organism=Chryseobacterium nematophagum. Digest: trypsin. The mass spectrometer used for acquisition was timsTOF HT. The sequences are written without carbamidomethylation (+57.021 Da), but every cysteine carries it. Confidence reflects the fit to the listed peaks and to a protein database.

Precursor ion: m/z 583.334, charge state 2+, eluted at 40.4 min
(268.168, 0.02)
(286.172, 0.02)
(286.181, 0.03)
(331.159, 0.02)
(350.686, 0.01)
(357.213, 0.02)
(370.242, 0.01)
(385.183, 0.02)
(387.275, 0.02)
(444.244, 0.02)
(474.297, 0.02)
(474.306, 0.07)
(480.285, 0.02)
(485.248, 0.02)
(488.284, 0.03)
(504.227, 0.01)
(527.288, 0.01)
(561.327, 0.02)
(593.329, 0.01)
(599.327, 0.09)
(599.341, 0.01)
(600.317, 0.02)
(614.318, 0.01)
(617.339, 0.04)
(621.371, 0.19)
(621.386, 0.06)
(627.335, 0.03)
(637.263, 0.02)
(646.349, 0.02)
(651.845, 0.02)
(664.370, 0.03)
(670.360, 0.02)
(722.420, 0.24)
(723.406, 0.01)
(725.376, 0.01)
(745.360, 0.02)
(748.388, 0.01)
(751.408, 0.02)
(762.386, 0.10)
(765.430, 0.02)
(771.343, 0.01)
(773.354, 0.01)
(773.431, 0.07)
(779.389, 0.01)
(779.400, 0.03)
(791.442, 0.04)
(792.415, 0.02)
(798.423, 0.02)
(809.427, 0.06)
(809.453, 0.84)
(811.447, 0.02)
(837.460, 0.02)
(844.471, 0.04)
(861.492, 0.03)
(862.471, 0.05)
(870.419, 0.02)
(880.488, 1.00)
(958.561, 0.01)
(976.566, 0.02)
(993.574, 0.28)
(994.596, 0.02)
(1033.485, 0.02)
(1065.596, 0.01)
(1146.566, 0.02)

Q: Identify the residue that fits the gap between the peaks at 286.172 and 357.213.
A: For a gap of 71.041, the match is alanine (A), with residue mass 71.037.

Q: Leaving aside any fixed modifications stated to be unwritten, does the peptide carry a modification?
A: Negative.

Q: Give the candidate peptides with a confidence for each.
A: TAIASTFSVIR, probability 99%

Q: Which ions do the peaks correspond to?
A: b3-H2O at 268.168 | b3 at 286.172 | b4 at 357.213 | y3-NH3 at 370.242 | y3 at 387.275 | b5 at 444.244 | y4 at 474.306 | y9-H2O++ at 488.284 | b6-H2O at 527.288 | y5 at 621.371 | y6 at 722.420 | b8 at 779.389 | y7-H2O at 791.442 | y7-NH3 at 792.415 | y7 at 809.453 | y8-H2O at 862.471 | y8 at 880.488 | y9 at 993.574

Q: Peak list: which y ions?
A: y3, y4, y5, y6, y7, y8 and y9.